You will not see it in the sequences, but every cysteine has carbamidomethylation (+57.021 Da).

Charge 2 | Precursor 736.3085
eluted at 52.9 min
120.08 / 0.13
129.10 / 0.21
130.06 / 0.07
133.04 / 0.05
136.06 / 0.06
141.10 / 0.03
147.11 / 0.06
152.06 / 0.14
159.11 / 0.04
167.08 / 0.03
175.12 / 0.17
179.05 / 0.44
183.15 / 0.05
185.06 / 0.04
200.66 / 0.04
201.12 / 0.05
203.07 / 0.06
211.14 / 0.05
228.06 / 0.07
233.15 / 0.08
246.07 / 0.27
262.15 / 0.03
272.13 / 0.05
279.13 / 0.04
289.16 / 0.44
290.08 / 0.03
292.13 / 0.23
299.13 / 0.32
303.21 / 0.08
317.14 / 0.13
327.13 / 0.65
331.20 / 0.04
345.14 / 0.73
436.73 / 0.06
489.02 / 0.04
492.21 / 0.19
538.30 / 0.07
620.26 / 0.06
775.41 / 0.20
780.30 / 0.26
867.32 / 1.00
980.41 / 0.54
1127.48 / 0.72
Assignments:
- 867.32: y7
- 345.14: b3
- 1127.48: y9
- 327.13: b3-H2O
- 980.41: y8
- 289.16: y2
- 246.07: b2
- 780.30: y6
- 492.21: b4
- 175.12: y1
- 317.14: a3
- 120.08: imm F
- 228.06: b2-H2O
- 620.26: y5
- 133.04: imm C(cam)
- 272.13: y2-NH3
- 201.12: int. LS
Best match: [Carbamyl]-DSVFLSCSEDNR
Reliability: fair

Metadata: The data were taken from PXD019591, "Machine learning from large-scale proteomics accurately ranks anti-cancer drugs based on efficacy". The material is from Homo sapiens. Sample conditions: material: cancer cell line. The enzyme used for digestion was trypsin. Analysis was carried out on Q Exactive Plus.